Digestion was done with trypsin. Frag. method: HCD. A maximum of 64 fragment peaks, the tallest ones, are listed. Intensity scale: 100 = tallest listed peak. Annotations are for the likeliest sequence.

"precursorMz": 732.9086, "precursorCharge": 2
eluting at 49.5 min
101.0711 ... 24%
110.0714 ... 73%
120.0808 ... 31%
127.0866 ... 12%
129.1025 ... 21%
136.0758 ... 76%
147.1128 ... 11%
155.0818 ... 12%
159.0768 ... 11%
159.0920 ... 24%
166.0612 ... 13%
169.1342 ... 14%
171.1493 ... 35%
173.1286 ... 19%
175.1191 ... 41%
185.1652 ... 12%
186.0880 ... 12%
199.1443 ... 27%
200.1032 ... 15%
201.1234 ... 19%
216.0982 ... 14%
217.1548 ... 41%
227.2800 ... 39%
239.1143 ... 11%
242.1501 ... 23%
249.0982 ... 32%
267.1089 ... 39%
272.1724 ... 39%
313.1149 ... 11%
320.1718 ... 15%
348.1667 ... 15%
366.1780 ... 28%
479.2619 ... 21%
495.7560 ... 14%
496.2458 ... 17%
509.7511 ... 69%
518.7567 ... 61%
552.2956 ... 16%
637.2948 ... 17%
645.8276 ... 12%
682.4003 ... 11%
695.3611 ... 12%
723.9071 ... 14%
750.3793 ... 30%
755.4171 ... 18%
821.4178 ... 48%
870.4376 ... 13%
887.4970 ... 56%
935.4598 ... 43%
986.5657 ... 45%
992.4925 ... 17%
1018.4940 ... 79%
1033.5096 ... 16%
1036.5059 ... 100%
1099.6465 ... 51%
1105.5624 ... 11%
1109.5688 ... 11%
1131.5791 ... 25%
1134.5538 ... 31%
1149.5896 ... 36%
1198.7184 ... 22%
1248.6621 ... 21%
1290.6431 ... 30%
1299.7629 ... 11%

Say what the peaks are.
217.1548 y2 +VV
637.2948 b6
750.3793 b7 +L
821.4178 b8 +A
935.4598 b9 +N
1036.5059 b10 +T
518.7567 b10^2
1149.5896 b11 +I
1248.6621 b12 +V
199.1443 y2-18
1018.4940 b10-18
509.7511 b10-18^2
1131.5791 b11-18
723.9071 parent-18^2
242.1501 int. GAL
110.0714 H immonium

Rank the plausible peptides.
* LEEHGALANTIVVV | 99%

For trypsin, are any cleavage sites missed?
There are none.

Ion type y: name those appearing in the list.
y2.